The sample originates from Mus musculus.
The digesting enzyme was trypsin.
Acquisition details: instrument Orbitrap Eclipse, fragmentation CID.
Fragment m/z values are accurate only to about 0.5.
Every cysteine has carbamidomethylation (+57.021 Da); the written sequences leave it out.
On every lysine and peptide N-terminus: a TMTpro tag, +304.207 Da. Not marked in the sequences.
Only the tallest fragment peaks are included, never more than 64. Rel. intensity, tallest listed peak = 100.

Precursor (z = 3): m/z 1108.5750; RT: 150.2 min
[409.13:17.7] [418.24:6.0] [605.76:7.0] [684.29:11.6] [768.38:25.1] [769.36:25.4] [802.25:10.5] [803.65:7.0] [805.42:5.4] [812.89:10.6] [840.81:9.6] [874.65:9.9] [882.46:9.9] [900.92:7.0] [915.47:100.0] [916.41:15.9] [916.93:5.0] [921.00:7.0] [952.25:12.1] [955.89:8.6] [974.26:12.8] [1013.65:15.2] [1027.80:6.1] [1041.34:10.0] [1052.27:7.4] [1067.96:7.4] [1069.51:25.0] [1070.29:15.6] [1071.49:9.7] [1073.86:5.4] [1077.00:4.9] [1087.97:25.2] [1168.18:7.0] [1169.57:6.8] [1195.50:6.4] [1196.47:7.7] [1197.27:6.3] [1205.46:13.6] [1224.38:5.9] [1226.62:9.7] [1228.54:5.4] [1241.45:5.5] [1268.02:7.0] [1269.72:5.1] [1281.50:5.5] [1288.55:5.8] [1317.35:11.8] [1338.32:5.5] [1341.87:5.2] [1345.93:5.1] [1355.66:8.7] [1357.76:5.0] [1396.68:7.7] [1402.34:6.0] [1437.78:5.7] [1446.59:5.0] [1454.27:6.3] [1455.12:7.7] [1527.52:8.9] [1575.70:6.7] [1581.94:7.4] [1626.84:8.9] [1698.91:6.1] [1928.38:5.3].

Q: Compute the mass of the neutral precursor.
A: 3322.703 Da, the result of (m/z minus 1.00728) times 3.

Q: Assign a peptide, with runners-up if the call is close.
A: {"LPDTALPTLQNGTAVMDLVWDPFDPHR": 0.99}

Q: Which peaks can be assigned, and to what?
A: 409.13 y3, 768.38 y6, 1069.51 y8, 1281.50 y10, 1396.68 y11, 1527.52 y12, 1205.46 y21 2+, 418.24 b1, 802.25 b5, 915.47 b6, 1226.62 b9, 1269.72 b21-H2O 2+, 955.89 b16-H2O 2+ or b16-NH3 2+, 1626.84 b13 or y13, 916.41 b6 isotope

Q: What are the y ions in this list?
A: y3, y6, y8, y10, y11, y12 and y21.

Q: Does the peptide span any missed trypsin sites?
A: Zero.